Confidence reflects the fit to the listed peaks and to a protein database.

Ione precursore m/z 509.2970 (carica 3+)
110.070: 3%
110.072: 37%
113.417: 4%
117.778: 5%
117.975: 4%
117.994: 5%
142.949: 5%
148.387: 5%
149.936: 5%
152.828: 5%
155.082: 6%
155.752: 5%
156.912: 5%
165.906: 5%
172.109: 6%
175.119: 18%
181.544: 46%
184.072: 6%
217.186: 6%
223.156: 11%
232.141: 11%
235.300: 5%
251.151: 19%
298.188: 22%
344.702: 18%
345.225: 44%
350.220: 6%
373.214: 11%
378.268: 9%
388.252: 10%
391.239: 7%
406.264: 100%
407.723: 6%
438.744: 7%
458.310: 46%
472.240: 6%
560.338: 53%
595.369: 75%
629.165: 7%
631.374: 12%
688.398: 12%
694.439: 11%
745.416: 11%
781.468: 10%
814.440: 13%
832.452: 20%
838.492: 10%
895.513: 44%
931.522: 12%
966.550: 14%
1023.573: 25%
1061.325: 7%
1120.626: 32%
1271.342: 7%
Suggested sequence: (+304.21)-TPGAGGSVHLLGR
Match probability: 99%
Modified residues: a TMTpro tag on the N-terminus | Molecular formula: C60[13C]7H113N19[15N]2O19 | Precursor error: -0.4 ppm | Protein's organism: Mus musculus | Observed mass: 1524.869 Da | Stretches of unproven order: none
Marked peaks:
m/z 110.072: imm H
m/z 155.082: internal PG
m/z 175.119: y1
m/z 223.156: internal HL-CO
m/z 232.141: y2
m/z 251.151: internal HL
m/z 298.188: y5²⁺
m/z 345.225: y3
m/z 350.220: internal VHL
m/z 378.268: a1
m/z 391.239: y7²⁺
m/z 406.264: b1
m/z 458.310: y4
m/z 560.338: b3
m/z 595.369: y5
m/z 631.374: b4
m/z 688.398: b5
m/z 694.439: y6
m/z 745.416: b6
m/z 781.468: y7
m/z 814.440: b7-H2O
m/z 832.452: b7
m/z 838.492: y8
m/z 895.513: y9
m/z 931.522: b8
m/z 966.550: y10
m/z 1023.573: y11
m/z 1120.626: y12

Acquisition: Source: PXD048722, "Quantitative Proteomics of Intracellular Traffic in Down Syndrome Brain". Sample organism: Mus musculus. Sample details: strain: Ts65Dn x B6C3F1 offspring; material: cerebral cortex synaptic fraction; extract: Triton-insoluble synaptic fraction. Proteins were subjected to digestion with trypsin. What were the spectra measured on? Orbitrap Fusion.